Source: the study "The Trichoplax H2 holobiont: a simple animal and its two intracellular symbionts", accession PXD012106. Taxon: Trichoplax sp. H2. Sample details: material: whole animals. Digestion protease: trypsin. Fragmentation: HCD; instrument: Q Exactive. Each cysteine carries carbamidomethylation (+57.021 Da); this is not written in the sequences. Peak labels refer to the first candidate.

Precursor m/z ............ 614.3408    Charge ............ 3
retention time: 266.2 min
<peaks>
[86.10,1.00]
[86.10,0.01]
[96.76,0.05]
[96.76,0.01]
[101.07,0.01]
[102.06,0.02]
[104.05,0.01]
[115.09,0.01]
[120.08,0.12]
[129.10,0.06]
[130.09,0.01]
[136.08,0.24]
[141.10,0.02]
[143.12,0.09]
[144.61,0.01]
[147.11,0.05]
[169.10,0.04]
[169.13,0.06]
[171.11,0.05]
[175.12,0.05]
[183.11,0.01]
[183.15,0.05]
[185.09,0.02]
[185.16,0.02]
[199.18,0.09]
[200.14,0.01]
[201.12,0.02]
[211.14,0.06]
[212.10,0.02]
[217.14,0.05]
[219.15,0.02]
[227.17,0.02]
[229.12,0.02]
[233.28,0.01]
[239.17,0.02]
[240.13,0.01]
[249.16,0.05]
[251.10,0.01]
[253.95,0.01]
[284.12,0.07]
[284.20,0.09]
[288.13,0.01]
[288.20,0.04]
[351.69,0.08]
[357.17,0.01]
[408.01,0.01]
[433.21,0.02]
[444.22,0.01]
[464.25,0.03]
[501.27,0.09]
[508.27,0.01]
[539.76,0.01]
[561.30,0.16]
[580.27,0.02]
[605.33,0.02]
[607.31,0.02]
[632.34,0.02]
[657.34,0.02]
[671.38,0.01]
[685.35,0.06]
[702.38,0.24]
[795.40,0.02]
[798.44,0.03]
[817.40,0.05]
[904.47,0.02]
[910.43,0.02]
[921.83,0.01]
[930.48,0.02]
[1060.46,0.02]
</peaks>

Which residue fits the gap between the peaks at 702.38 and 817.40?
That is a gap of 115.02, so it matches aspartate (D) (residue mass 115.03).

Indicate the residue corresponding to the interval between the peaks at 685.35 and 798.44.
Peak-to-peak difference 113.09; matches leucine or isoleucine (L/I), residue mass 113.08.

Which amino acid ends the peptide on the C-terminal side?
R = arginine.

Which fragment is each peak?
86.10 -> immonium L/I, 702.38 -> y6, 501.27 -> y4-NH3, 199.18 -> int. LI-CO, 351.69 -> y6++, 685.35 -> b6, 175.12 -> y1, 817.40 -> y7, 288.20 -> y2, 798.44 -> b7, 102.06 -> a1, 227.17 -> int. LI, 930.48 -> y8, 201.12 -> int. VE-CO, 605.33 -> y5, 185.09 -> int. PS, 229.12 -> int. VE, 240.13 -> b2-H2O, 101.07 -> immonium Q

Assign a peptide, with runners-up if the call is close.
[Acetyl]-SKVEQALILDPSTELR
Match probability: 99%

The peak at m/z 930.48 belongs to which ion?
The ion y8 gives the peak at m/z 930.48; it corresponds to the last 8 residues (LDPSTELR), charge 1+.

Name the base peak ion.
m/z 86.10 is immonium L/I: the immonium ion of leucine or isoleucine.